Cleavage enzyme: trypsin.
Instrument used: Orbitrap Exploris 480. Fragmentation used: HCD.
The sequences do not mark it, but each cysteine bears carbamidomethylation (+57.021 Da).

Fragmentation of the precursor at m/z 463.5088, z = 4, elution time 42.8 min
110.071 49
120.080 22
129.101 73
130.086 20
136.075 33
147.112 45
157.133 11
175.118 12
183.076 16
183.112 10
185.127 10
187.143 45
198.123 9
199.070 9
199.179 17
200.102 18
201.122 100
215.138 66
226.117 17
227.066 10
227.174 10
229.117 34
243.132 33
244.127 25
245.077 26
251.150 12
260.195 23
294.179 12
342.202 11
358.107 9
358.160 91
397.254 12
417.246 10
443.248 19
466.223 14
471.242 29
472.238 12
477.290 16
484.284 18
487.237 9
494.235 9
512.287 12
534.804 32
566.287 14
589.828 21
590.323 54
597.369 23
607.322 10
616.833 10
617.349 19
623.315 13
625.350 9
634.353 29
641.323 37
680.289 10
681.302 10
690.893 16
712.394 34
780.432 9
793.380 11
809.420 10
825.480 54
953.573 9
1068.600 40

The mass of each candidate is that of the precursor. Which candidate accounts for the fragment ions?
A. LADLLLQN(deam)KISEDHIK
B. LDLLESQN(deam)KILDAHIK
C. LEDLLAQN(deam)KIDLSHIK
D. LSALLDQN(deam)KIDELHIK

Chosen: C (LEDLLAQN(deam)KIDLSHIK).

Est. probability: 99%
Ion assignments:
110.071 Imm-H
129.101 y1-18
130.086 y1-17
147.112 y1
157.133 int LA-28
183.112 int LS-18
185.127 int LA
199.179 int LL-28
200.102 int AQ
201.122 int LS
215.138 a2
227.066 int ED-18
227.174 int LL
229.117 int DL
243.132 b2
244.127 int N(deam)K
245.077 int ED
251.150 int HI
260.195 y2
342.202 int DLL
358.160 b3
397.254 y3
443.248 a4
471.242 b4
472.238 int N(deam)KID
477.290 y8^2
484.284 y4
534.804 y9^2
589.828 y10-18^2
590.323 y10-17^2
597.369 y5
625.350 y11-18^2
634.353 y11^2
690.893 y12^2
712.394 y6
825.480 y7
953.573 y8
1068.600 y9